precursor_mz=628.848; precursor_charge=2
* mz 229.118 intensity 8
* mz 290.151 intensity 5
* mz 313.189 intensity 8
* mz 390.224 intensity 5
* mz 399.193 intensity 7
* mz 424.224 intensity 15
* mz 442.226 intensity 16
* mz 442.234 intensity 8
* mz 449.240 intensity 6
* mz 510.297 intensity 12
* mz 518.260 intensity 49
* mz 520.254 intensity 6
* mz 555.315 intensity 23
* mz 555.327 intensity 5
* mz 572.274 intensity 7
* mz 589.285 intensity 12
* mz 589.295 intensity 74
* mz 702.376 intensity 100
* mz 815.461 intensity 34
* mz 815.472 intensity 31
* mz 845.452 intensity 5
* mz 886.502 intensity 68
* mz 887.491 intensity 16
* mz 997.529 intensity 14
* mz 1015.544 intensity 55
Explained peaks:
229.118,VE internal
290.151,y2
424.224,b5-H2O
442.226,b5
518.260,y4
555.315,b6
572.274,y5-NH3
589.295,y5
702.376,y6
815.461,y7
886.502,y8
997.529,y9-H2O
1015.544,y9
Top hit: AAVEAILAEVDR - almost certain, 99%
Chemical formula: C54H93N15O19
Theoretical neutral mass: 1255.6772 Da
Matched intensity: 79%
Bonds covered: 7 of 11
Measured neutral mass: 1255.681 Da
Stretches of unproven order: A1-V3, E9-V10, D11-R12

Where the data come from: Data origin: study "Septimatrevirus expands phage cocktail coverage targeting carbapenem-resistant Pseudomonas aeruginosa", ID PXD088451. The proteins were cleaved with trypsin. Acquired on timsTOF HT.